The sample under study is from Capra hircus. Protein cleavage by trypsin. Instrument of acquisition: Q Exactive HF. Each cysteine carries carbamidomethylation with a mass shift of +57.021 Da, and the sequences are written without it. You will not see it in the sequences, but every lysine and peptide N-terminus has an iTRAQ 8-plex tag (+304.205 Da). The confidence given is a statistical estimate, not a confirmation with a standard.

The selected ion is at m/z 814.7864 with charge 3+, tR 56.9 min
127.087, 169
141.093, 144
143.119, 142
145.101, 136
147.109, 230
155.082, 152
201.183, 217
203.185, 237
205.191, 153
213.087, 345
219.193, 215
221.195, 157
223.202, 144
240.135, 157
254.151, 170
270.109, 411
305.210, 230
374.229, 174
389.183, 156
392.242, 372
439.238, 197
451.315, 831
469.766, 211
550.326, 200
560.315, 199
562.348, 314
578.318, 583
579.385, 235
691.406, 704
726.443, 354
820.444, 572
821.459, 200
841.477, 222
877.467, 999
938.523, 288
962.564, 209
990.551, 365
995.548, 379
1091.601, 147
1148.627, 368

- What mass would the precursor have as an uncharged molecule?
  Using (m/z − 1.00728) × 3, the mass is 2441.337 Da.

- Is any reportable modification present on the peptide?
  No modification to report.

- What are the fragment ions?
  y1 = 451.315; y2 = 579.385; y3 = 726.443; y4 = 841.477; y5 = 938.523; y5²⁺ = 469.766; y6 = 995.548; b1 = 392.242; b2 = 578.318; b3 = 691.406; b4 = 820.444; b5 = 877.467; b6 = 990.551; b7 = 1091.601; b8 = 1148.627; y2-NH3 = 562.348; b2-H2O = 560.315; a2 = 550.326; a6 = 962.564; int(GP-CO) = 127.087; int(GP) = 155.082; int(PD) = 213.087; int(VGP) = 254.151; int(GPD) = 270.109; intact tag = 305.210

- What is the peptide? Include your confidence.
  SWIEGLTGLSVGPDFQK
Confidence: 99%